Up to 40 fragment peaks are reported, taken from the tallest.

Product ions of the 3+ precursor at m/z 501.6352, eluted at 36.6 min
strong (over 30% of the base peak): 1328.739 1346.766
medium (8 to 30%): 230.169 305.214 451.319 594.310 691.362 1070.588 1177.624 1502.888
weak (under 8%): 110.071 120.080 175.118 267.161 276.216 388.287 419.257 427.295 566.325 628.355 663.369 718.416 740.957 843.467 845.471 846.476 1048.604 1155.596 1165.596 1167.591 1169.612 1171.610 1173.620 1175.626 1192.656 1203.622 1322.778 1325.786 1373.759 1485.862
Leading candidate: none found
Precursor neutral mass: 1501.884 Da

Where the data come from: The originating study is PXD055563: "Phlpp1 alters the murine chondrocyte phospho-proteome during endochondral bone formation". The sample was prepared from Mus musculus. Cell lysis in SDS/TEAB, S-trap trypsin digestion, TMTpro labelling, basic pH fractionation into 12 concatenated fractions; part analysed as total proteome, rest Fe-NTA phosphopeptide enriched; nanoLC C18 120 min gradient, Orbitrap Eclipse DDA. Conditions of this sample: material: chondrocytes; extract: total protein (unenriched); fraction: 04. The enzyme used for digestion was trypsin.